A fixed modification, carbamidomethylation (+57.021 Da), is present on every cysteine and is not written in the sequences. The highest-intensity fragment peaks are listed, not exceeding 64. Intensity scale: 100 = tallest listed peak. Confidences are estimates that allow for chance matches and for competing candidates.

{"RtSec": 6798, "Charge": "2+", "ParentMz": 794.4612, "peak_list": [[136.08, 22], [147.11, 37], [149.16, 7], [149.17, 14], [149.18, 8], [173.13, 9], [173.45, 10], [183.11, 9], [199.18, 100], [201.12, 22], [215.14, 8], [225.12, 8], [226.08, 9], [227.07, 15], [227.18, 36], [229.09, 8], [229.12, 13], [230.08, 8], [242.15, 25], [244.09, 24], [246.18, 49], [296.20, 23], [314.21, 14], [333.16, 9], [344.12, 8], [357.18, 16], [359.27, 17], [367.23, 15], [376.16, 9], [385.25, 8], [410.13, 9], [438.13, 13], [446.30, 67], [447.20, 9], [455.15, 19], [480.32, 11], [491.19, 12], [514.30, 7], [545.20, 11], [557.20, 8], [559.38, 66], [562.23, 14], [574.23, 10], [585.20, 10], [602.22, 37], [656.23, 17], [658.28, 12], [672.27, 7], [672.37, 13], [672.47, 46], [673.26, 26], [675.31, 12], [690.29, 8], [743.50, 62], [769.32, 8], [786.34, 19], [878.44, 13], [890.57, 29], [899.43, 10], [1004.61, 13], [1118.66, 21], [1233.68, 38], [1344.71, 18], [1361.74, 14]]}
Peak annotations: 147.11 (y1 +K); 246.18 (y2 +V); 359.27 (y3 +I); 446.30 (y4 +S); 559.38 (y5 +L); 672.47 (y6 +I); 743.50 (y7 +A); 890.57 (y8 +F); 1004.61 (y9 +N); 1118.66 (y10 +N); 1233.68 (y11 +D); 1361.74 (y12 +Q); 227.18 (b2 +IL); 1344.71 (y12-NH3); 672.37 (y12-H2O 2+); 899.43 (b8-NH3); 199.18 (a2); 173.13 (LS-CO internal); 183.11 (LS-H2O internal); 201.12 (LS internal); 229.09 (NN internal); 230.08 (DN internal); 242.15 (LQ internal); 244.09 (QD internal); 296.20 (ILS-H2O internal); 314.21 (ILS internal); 333.16 (NFA internal); 344.12 (DNN internal); 357.18 (LQD internal); 376.16 (NNF internal); 385.25 (AILS internal); 447.20 (NNFA internal); 491.19 (DNNF internal)
Likeliest peptide: ILQDNNFAILSIVK, 0.99
Mods: none | Monoisotopic mass: 1586.9032 Da | Share of listed intensity explained: 68% | Cleavages seen: 12 of 13 | Taxon: Fusobacterium nucleatum | Residues the ladder does not order: none

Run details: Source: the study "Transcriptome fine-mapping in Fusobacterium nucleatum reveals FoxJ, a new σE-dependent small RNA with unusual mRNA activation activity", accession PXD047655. The specimen is from Fusobacterium nucleatum subsp. nucleatum ATCC 23726. Experimental condition: strain: ATCC 23726; material: cells; genome: NZ_CP028109.1. Cleaved with trypsin. Tandem mass spectra were obtained on Orbitrap Fusion by means of HCD fragmentation.